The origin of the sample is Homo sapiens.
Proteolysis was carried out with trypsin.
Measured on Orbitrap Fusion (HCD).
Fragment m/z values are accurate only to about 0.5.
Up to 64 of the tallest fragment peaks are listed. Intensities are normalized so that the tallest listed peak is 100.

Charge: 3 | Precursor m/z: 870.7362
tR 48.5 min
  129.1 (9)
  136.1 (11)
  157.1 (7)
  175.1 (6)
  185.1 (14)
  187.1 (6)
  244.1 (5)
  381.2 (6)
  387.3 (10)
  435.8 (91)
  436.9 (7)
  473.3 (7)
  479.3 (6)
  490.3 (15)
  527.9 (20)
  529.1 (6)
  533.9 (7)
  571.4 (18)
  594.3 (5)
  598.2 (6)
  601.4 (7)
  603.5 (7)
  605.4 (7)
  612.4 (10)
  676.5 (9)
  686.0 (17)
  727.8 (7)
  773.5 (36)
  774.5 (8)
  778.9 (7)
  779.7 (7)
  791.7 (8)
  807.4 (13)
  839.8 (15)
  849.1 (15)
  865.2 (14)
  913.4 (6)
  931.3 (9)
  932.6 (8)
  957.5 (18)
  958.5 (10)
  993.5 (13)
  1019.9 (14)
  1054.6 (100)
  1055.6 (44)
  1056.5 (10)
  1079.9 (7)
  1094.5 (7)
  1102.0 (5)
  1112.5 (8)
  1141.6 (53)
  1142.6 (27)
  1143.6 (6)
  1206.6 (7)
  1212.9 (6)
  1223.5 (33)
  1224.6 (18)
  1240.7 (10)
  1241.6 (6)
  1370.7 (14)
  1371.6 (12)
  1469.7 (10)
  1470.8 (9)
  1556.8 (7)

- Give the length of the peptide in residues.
  Residues: 24.

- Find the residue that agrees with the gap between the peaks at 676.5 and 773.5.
  The match is proline (P): gap 97.0, residue mass 97.1.

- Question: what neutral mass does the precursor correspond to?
  It is 2609.187 Da, since (m/z − 1.00728) × 3 gives that value.

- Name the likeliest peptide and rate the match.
  KDASAQQDSYEFVSPSPPADVSER - 99%

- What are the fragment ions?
  1054.6 y_10; 435.8 y_8++; 1141.6 y_11; 1055.6 y_10 isotope; 773.5 y_7; 1223.5 b_11; 1142.6 y_11 isotope; 527.9 y_10++; 957.5 y_9; 1224.6 b_11 isotope; 571.4 y_11++; 686.0 b_12++; 490.3 y_4; 1370.7 b_12; 1371.6 b_12 isotope; 136.1 Imm-Y; 612.4 b_11++ or y_12-NH3++; 387.3 y_7++; 958.5 y_9 isotope; 1469.7 b_13; 1240.7 y_12; 676.5 y_6; 1470.8 b_13 isotope; 932.6 y_17-H2O++; 774.5 y_7 isotope; 1094.5 b_10; 1556.8 b_14; 605.4 y_5; 601.4 b_6; 778.9 b_14++; 1206.6 b_11-NH3; 175.1 y_1; 479.3 y_9++; 913.4 b_9-H2O; 244.1 b_2

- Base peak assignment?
  Peak at m/z 1054.6, assigned y_10: the last 10 residues (PSPPADVSER), charge 1+.

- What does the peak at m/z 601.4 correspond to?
  Ion b_6 is the peak at m/z 601.4: the first 6 residues (KDASAQ), charge 1+.